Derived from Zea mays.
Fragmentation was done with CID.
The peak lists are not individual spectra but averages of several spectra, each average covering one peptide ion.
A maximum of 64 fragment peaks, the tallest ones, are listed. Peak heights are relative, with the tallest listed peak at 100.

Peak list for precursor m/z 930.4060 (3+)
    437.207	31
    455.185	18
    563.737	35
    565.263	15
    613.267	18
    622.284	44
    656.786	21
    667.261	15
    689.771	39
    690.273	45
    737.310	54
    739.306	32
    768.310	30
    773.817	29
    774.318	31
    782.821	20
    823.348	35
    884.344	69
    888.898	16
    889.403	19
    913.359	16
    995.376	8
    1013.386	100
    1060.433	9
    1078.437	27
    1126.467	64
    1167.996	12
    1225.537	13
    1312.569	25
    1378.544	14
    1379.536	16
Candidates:
  FSYGPDTYFGNEVSVLEM(ox)DGQFDR [99%]
Modifications: oxidation on M18
Calculated monoisotopic mass: 2788.1963 Da
Share of listed intensity explained: 71%
Order taken from the database: F1-G4, P5-D6, Y8-F9, G10-E12, F22-R24
Interpreted peaks: 1013.386 (y(8)), 884.344 (y(7)), 1126.467 (y(9)), 737.310 (y(6)), 622.284 (y(5)), 563.737 (y(9) 2+), 437.207 (y(3)), 768.310 (b(7)), 1078.437 (b(9)), 1312.569 (y(11)), 656.786 (y(11) 2+), 613.267 (y(10) 2+), 455.185 (b(4)), 1379.536 (b(12) iso1), 913.359 (b(8)-H2O), 565.263 (y(4)), 667.261 (b(6)), 1378.544 (b(12)), 1225.537 (y(10)), 1167.996 (y(20) 2+), 1060.433 (b(9)-H2O), 995.376 (y(8)-H2O)